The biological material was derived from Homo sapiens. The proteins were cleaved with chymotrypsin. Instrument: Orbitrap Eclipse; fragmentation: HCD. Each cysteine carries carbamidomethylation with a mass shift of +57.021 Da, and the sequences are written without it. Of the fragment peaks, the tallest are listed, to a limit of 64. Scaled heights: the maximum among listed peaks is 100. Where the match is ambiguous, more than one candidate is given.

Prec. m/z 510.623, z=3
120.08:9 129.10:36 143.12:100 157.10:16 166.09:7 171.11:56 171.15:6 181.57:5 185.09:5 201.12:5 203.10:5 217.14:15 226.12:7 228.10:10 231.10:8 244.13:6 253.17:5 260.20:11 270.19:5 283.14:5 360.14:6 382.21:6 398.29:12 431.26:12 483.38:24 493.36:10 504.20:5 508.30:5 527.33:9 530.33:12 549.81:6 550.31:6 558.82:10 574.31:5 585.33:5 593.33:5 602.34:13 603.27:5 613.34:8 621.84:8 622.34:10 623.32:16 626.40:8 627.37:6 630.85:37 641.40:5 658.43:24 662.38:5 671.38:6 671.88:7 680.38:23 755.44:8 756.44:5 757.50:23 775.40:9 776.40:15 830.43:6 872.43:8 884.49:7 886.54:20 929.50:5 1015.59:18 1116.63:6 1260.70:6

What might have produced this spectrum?
AVVGSTEEVKVGNKL (prob. 0.99)

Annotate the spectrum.
129.10 is int VG-CO | 143.12 is a2 | 157.10 is int VG | 171.11 is b2 | 203.10 is int TE-CO | 226.12 is int VGS-H2O | 231.10 is int TE | 244.13 is int VGS | 260.20 is y2 | 360.14 is int TEE | 431.26 is y4 | 508.30 is y9 2+ | 530.33 is y5 | 549.81 is y10-H2O 2+ | 550.31 is b11 2+ | 558.82 is y10 2+ | 593.33 is y11-H2O 2+ | 602.34 is y11 2+ | 621.84 is y12-H2O 2+ | 622.34 is y12-NH3 2+ | 630.85 is y12 2+ | 641.40 is y6-NH3 | 658.43 is y6 | 671.38 is y13-H2O 2+ | 671.88 is y13-H2O 2+ M+1 | 680.38 is y13 2+ | 757.50 is y7 | 872.43 is b9 | 886.54 is y8 | 1015.59 is y9 | 1116.63 is y10 | 1260.70 is y12

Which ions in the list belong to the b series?
b2, b9 and b11.